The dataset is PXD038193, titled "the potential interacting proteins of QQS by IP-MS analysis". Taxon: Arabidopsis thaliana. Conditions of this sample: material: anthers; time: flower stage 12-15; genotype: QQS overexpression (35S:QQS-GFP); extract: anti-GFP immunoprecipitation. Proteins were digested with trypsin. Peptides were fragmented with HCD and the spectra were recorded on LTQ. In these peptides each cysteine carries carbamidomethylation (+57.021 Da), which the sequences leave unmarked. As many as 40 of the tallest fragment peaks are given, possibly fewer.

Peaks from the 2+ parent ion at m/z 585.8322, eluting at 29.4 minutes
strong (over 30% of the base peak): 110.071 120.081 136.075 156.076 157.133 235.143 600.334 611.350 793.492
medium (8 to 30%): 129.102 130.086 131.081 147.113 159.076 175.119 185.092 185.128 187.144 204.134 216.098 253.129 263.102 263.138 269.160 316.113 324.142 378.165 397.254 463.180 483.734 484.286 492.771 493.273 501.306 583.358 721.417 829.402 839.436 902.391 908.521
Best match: YVDPLVSHLK (near certain, 99%)
Molecular formula: C55H87N13O15; Calculated mass: 1169.6445 Da; Share of listed intensity explained: 44%; Bonds covered: 6 of 9; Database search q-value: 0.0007; Measured neutral mass: 1169.650 Da
Interpreted peaks:
- y1, 147.113
- y3, 397.254
- y4, 484.286
- y5, 583.358
- y7, 793.492
- y8, 908.521
- b2, 263.138
- b3, 378.165
- y1-H2O, 129.102
- y1-NH3, 130.086
- a2, 235.143
- imm H, 110.071
- imm Y, 136.075